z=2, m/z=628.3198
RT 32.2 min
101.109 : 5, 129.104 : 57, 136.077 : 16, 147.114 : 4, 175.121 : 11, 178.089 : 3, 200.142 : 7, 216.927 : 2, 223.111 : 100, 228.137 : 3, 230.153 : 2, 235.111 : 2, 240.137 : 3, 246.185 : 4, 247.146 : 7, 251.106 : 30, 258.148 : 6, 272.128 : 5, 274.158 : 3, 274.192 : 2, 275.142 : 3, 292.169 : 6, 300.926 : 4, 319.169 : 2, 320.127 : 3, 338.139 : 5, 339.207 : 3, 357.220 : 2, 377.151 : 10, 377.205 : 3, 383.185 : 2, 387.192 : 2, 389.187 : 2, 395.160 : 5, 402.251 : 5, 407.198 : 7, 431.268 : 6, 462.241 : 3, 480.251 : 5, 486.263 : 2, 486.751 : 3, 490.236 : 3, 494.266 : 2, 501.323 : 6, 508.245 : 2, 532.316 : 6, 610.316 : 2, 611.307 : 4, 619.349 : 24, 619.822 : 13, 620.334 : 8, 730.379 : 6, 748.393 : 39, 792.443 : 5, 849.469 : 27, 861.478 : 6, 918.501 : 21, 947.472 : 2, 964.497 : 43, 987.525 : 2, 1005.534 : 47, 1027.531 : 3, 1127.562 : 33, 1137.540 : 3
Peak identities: 147.114 = y(1) +K, 246.185 = y(2) +V, 431.268 = y(4) +GQ, 532.316 = y(5) +T, 619.349 = y(6) +S, 748.393 = y(7) +E, 861.478 = y(8) +L, 918.501 = y(9) +G, 1005.534 = y(10) +S, 251.106 = b(2) +SY, 338.139 = b(3) +S, 395.160 = b(4) +G, 508.245 = b(5) +L, 129.104 = y(1)-18, 357.220 = y(3)-17, 730.379 = y(7)-18, 987.525 = y(10)-18, 494.266 = y(10)-18^2, 320.127 = b(3)-18, 377.151 = b(4)-18, 490.236 = b(5)-18, 223.111 = a(2), 480.251 = a(5), 200.142 = internal QV-28, 228.137 = internal QV, 240.137 = internal SGL-18, 258.148 = internal SGL, 387.192 = internal SGLE, 101.109 = imm K, 136.077 = imm Y
Peptide: SYSGLESTGQVK
Assignment confidence: 0.50
Not ruled out: SYSGIESTGQVK (prob. 0.50)
The sequence fits with Ile and with Leu.

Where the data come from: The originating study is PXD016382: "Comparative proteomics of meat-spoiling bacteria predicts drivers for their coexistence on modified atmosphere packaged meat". Experimental condition: material: bacterial cells; medium: meat simulation medium; time: exponential growth phase. The sample was digested using trypsin. Instrument used: Q Exactive HF-X. Fragmentation used: HCD.